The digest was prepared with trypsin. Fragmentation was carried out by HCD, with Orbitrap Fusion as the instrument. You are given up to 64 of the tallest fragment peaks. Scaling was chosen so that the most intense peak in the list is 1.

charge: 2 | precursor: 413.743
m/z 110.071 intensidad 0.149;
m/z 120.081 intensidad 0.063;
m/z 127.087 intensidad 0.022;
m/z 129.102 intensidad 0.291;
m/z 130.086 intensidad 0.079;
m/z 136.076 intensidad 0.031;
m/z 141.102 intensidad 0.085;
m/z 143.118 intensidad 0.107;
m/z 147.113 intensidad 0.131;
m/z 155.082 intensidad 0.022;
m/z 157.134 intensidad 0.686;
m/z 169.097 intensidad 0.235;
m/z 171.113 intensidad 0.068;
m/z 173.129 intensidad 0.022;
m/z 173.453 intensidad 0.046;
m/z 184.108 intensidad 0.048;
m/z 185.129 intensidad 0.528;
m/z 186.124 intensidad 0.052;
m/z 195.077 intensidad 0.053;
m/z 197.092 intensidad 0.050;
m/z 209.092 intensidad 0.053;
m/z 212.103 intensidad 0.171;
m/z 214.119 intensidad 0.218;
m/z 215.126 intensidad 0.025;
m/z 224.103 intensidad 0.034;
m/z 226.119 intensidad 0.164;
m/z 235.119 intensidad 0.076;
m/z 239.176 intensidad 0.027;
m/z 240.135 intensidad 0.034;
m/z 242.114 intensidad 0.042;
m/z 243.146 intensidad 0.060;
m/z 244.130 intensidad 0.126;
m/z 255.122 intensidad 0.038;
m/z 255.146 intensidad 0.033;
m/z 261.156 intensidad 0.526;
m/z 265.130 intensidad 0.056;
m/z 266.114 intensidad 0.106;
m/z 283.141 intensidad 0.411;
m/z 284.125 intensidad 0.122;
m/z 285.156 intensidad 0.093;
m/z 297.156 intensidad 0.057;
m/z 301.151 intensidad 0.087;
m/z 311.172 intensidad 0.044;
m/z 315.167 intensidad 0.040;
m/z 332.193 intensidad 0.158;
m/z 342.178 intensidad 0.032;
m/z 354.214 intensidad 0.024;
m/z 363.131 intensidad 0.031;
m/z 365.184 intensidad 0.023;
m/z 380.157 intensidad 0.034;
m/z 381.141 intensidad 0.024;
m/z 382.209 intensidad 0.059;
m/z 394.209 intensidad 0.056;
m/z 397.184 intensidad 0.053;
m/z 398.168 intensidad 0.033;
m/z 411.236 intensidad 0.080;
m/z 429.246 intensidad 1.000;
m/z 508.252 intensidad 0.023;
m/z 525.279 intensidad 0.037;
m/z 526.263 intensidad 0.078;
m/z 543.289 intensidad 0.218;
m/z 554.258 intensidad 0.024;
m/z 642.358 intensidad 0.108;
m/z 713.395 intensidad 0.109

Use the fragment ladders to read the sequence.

The precursor sits at m/z 413.743 with charge 2+, so the neutral mass is 825.471 Da.

y series, reading in from the C-terminus, initial value water plus a proton (19.018):
y1 147.113: +128.095 = K
y2 261.156: +114.043 = N
y3 332.193: +71.037 = A
y4 429.246: +97.053 = P
y5 543.289: +114.043 = N
y6 642.358: +99.069 = V
y7 713.395: +71.037 = A
From the final y ion to the whole peptide (MH+): 113.08 = L/I

Match: LAVNPANK, calculated mass 825.471 Da. Caveat: nothing in these steps tells L from I.

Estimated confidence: 99%
Ion assignments: 429.246 -> y4; 157.134 -> a2; 185.129 -> b2; 261.156 -> y2; 283.141 -> NPA internal; 129.102 -> y1-H2O; 169.097 -> PA internal; 214.119 -> VN internal; 543.289 -> y5; 212.103 -> NP internal; 332.193 -> y3; 147.113 -> y1; 244.130 -> y2-NH3; 713.395 -> y7; 642.358 -> y6; 143.118 -> AV-CO internal; 285.156 -> AVN internal; 141.102 -> PA-CO internal; 411.236 -> y4-H2O; 130.086 -> y1-NH3; 526.263 -> y5-NH3; 171.113 -> AV internal; 243.146 -> y2-H2O; 382.209 -> AVNP internal; 397.184 -> NPAN internal; 186.124 -> VN-CO internal; 184.108 -> NP-CO internal; 311.172 -> VNP internal; 315.167 -> y3-NH3; 215.126 -> y4^2